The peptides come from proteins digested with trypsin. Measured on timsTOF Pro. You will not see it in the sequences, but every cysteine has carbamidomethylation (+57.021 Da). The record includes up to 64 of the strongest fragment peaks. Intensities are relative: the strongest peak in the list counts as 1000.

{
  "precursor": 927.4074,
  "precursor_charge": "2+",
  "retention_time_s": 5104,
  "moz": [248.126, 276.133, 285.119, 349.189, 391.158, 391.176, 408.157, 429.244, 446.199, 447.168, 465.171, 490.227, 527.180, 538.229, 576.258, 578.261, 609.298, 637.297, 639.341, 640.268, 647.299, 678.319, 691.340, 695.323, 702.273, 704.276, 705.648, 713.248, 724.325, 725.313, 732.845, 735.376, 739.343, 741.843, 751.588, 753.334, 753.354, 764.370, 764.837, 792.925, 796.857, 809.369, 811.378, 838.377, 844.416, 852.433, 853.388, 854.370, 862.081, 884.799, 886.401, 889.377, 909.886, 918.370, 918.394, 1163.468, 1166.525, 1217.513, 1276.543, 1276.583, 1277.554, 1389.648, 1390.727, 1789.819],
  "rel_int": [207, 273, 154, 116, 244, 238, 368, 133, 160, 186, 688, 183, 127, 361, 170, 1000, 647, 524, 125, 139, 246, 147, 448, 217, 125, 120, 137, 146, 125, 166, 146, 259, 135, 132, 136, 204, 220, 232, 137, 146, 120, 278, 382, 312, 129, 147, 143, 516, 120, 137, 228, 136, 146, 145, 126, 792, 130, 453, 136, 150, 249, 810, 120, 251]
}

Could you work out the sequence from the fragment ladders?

The neutral mass is 1852.800 Da for the 2+ precursor at m/z 927.4074.

y ions read from the C-terminal end; the starting point is water plus a proton (19.018):
y2 248.126: +229.108 = possibly Q + T (order not shown)
y3 408.157: +160.031 = C(+57.02)
y4 465.171: +57.014 = G
y5 578.261: +113.090 = L/I
y6 691.340: +113.079 = L/I
y7 838.377: +147.037 = M(+15.99)
y? 1217.513: +379.136 = a gap of unknown composition
MH+ minus the last y ion: 636.29 = a gap of unknown composition

b ions read from the N-terminal end; the starting point is a proton (1.007):
b2 276.133: +275.126 = possibly F + Q, or K + M(+15.99) (order not shown)
b3 391.158: +115.025 = D
b4 538.229: +147.071 = F
b5 637.297: +99.068 = V
b6 724.325: +87.028 = S
b? 1163.468: +439.143 = a gap of unknown composition
b? 1276.543: +113.075 = L/I

Between the cleavages of b 724.325 and y 838.377, by the precursor mass: 292.11 = possibly E + Y (order not shown)

Putting the steps together: [275.126]DFVS[292.11]M[Oxidation]LLGC[229.108]. This is not a full sequence. Each L may be isoleucine.

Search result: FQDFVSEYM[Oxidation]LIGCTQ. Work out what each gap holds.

275.126 Da is FQ, whose residues add up to 275.127.
292.11 Da is EY, whose residues add up to 292.106.
229.108 Da is TQ, whose residues add up to 229.106.
Whole peptide: calculated 1852.801 Da, measured 1852.800.

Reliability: 99%
Assigned peaks: 248.13 y2 | 408.16 y3 | 465.17 y4 | 578.26 y5 | 691.34 y6 | 838.38 y7 | 1217.51 y10 | 276.13 b2 | 391.16 b3 | 538.23 b4 | 637.30 b5 | 724.33 b6 | 853.39 b7 | 1163.47 b9 | 1276.54 b10 | 1389.65 b11 | 447.17 y4-H2O | 609.30 a5 | 918.39 precursor-H2O++ | 490.23 int(QDFV) | 527.18 int(SEYM[Oxidation])